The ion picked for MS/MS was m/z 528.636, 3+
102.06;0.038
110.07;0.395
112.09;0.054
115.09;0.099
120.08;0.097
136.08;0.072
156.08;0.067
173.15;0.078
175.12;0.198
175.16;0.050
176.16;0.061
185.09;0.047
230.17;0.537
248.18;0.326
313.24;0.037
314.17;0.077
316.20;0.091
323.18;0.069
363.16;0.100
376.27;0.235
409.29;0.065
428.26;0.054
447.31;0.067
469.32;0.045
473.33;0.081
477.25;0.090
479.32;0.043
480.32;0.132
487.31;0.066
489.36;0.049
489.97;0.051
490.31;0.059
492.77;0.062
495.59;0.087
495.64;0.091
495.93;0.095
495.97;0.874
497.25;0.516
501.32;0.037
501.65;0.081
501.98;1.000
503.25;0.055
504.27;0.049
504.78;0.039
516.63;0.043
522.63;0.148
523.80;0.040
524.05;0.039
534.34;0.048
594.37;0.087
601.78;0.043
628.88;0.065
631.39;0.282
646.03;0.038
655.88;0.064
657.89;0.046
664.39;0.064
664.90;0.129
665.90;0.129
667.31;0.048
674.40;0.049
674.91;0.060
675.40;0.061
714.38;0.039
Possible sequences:
  (+229.16)-S(+79.97)VSTLRPSAK(+229.16) 70%
  (+229.16)-SVS(+79.97)TLRPSAK(+229.16) 25%
Precursor neutral mass: 1582.886 Da
Fragment ions for the leading candidate: {"y1": 376.27, "y2": 447.31, "y3": 534.34, "y4": 631.39, "y4++": 316.20, "y7++": 501.32, "y9++": 594.37, "b6++": 477.25, "b6-H3PO4++": 428.26, "parent-H3PO4+++": 495.97, "parent-H2O+++": 522.63, "imm. R-NH3": 112.09, "tag ion": 230.17}

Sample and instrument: Sample from Danio rerio. Conditions of this sample: material: liver; extract: IMAC phosphopeptide enrichment; tmt mix: wild type and elovl6 knockout livers. The proteins underwent trypsin digestion. Fragmentation was carried out by HCD, with Q Exactive Plus as the instrument.